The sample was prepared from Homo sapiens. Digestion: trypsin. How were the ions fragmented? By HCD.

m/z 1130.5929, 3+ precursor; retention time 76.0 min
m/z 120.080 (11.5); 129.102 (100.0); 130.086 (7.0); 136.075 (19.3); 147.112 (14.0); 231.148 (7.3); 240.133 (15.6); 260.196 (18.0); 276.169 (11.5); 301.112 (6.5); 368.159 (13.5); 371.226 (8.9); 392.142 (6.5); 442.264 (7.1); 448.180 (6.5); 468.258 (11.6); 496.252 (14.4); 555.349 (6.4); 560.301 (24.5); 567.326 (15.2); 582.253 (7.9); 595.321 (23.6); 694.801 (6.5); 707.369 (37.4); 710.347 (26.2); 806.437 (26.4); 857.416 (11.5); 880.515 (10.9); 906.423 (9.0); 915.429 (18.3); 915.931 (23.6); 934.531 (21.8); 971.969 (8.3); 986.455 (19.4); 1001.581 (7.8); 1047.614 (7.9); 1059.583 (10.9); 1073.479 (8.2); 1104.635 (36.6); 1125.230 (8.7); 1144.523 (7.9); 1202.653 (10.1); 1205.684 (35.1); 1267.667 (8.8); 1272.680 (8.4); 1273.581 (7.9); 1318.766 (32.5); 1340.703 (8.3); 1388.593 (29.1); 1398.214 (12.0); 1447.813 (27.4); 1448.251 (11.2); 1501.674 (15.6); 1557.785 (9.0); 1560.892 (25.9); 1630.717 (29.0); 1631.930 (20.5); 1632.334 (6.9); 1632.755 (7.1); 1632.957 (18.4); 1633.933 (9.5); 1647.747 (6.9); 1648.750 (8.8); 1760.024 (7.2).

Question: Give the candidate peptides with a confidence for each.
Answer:
1. KFGYVDFESAEDLEKALELTGLKVFGNEIK, 99%

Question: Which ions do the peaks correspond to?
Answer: 147.11: y1 | 260.20: y2 | 560.30: y5 | 707.37: y6 | 806.44: y7 | 934.53: y8 | 1047.61: y9 | 1104.64: y10 | 1205.68: y11 | 1318.77: y12 | 1447.81: y13 | 1560.89: y14 | 1631.93: y15 | 1760.02: y16 | 880.52: y16^2 | 1001.58: y18^2 | 1202.65: y22^2 | 1340.70: y24^2 | 1398.21: y25^2 | 1557.79: y28^2 | 276.17: b2 | 496.25: b4 | 595.32: b5 | 710.35: b6 | 857.42: b7 | 986.46: b8 | 1073.48: b9 | 1144.52: b10 | 1388.59: b12 | 694.80: b12^2 | 1501.67: b13 | 1630.72: b14 | 915.43: b16^2 | 971.97: b17^2 | 129.10: y1-H2O | 130.09: y1-NH3 | 371.23: y3-H2O | 906.42: b16-H2O^2 | 468.26: a4 | 567.33: a5 | 301.11: internal GNE | 368.16: internal FGY | 392.14: internal DFE | 442.26: internal LEKA | 448.18: internal FGNE | 120.08: Imm-F | 136.08: Imm-Y | 915.93: b16^2 13C

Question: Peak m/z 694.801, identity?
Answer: The annotation at m/z 694.801 is b12^2, which stands for the first 12 residues (KFGYVDFESAED), charge 2+.

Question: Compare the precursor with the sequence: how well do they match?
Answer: Taking 1130.5887 as the calculated m/z, the error equals +3.7 ppm.

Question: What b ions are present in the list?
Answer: b2, b4, b5, b6, b7, b8, b9, b10, b12, b13, b14, b16 and b17.